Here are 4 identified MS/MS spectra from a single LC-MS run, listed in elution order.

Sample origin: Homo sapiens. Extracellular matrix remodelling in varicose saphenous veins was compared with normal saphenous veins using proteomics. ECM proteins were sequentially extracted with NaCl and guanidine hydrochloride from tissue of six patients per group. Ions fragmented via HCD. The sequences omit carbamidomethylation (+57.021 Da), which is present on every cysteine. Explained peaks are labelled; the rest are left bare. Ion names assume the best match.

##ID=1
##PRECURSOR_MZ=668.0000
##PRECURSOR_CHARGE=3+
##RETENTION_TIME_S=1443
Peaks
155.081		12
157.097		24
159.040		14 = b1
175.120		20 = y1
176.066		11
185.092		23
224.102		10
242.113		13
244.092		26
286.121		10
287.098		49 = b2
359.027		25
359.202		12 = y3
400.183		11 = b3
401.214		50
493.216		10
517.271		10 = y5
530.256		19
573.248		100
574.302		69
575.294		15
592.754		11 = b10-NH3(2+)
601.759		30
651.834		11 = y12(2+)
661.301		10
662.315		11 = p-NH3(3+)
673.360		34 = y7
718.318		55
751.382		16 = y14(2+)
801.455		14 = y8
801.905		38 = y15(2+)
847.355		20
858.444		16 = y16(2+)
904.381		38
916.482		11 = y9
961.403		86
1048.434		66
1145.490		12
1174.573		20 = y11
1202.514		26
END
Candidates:
#1 (+43.01)-DQITAQKEEDKVGGTPSR, 99%
Cleavages seen: 12 of 17

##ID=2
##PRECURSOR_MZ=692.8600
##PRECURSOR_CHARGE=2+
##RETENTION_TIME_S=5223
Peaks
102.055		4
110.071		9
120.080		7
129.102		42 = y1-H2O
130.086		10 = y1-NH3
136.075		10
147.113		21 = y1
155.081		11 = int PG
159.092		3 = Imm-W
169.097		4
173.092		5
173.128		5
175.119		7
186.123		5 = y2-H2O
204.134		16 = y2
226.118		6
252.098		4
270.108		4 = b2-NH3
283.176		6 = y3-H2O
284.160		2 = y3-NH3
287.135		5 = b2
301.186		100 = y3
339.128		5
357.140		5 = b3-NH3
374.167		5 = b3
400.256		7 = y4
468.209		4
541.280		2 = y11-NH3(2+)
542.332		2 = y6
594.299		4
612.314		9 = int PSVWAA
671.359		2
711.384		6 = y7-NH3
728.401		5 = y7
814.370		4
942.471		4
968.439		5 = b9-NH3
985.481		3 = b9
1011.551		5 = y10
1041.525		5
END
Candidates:
#1 (+43.01)-KDSPSVWAAVPGK, 90%
Cleavages seen: 8 of 12

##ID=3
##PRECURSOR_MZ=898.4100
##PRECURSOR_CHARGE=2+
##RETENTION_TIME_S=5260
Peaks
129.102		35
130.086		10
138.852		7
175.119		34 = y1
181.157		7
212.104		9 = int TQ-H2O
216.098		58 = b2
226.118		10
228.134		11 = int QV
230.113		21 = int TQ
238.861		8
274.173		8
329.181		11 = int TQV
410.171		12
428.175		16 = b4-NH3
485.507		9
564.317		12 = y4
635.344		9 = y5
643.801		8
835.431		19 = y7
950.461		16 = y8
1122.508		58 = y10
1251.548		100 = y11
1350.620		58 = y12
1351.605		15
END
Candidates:
#1 TNTQVEGDDEAAFLER with an M+1 precursor, 85%
Cleavages seen: 9 of 15

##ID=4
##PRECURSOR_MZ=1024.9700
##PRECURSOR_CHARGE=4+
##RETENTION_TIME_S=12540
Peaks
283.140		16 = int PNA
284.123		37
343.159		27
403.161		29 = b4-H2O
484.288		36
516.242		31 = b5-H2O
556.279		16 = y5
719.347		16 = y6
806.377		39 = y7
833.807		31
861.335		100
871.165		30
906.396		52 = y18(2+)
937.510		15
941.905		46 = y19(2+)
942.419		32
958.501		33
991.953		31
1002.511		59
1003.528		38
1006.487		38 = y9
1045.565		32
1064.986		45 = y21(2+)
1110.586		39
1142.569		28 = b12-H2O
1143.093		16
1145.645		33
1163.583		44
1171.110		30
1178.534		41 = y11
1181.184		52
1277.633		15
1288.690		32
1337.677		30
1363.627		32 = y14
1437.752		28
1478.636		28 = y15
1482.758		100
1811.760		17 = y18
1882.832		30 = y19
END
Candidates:
#1 ADFSISPNAVSAEEDGYTLFVAGFEDGGAGDSLSYHSGQK with an M+1 precursor, 85%
Cleavages seen: 10 of 39